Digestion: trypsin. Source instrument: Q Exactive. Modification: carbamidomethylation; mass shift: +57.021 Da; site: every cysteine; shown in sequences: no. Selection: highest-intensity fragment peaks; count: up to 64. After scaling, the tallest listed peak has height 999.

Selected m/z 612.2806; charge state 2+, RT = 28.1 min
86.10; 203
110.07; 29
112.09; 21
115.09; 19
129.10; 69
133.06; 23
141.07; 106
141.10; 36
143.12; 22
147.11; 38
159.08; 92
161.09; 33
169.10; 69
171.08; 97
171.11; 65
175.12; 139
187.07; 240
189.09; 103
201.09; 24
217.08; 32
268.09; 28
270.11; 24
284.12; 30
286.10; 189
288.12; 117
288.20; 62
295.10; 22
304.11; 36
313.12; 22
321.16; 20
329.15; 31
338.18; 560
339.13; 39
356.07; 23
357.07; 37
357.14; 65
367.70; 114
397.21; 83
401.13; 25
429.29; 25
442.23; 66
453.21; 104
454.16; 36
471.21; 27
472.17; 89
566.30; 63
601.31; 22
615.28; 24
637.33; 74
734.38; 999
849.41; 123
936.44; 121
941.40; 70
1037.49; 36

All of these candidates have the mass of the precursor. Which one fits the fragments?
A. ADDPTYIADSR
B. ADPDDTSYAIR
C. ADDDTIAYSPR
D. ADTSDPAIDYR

D
Matches among the b and y ions: 3 for A, 5 for B, 3 for C and 12 for D.

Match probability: 99%
Fragment assignments: 175.12 is y1+; 338.18 is y2+; 453.21 is y3+; 566.30 is y4+; 637.33 is y5+; 734.38 is y6+; 367.70 is y6++; 849.41 is y7+; 936.44 is y8+; 1037.49 is y9+; 187.07 is b2+; 288.12 is b3+; 321.16 is y2-NH3+; 270.11 is b3-H2O+; 357.14 is b4-H2O+; 472.17 is b5-H2O+; 159.08 is a2+; 141.10 is int PA-CO; 161.09 is int TS-CO; 169.10 is int PA; 171.08 is int TS-H2O; 189.09 is int TS; 217.08 is int DT; 284.12 is int DPA; 286.10 is int DTS-H2O; 304.11 is int DTS; 397.21 is int DPAI; 86.10 is imm L/I; 112.09 is imm R-NH3